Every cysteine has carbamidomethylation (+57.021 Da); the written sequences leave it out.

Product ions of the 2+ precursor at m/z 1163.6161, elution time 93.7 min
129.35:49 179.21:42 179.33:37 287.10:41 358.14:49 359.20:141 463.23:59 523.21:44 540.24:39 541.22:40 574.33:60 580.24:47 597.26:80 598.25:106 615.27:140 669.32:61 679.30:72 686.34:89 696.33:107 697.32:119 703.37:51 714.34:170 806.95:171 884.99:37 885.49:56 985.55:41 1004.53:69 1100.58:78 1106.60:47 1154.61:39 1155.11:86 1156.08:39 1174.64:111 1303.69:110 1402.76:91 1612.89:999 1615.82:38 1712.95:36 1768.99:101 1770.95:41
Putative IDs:
#1 DNGASLGVPIVEGLSTIESKPSR (prob. 99%)
Modified residues: none
Formula: C99H168N28O36
Theoretical neutral mass: 2325.2176 Da
Error: +0.0 ppm
Cleavages seen: 12 of 22
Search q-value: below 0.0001
Precursor neutral mass: 2325.218 Da
Fragment ions: 1612.89 = y15; 806.95 = y15++; 714.34 = b8; 359.20 = y3; 615.27 = b7; 697.32 = b8-NH3; 1174.64 = y11; 1303.69 = y12; 696.33 = b8-H2O; 598.25 = b7-NH3; 1768.99 = y17; 1402.76 = y13; 686.34 = y6-NH3; 1155.11 = prec-NH3++; 597.26 = b7-H2O; 1004.53 = y9; 574.33 = y5; 885.49 = y17++ iso1; 703.37 = y6; 358.14 = b4; 287.10 = b3; 541.22 = b6-NH3; 540.24 = b6-H2O; 1154.61 = prec-H2O++; 884.99 = y17++

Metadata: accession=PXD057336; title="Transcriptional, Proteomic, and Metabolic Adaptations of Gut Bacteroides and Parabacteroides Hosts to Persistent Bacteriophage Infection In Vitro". Digestion was done with trypsin. Spectra were recorded on Orbitrap Exploris 480 using HCD fragmentation.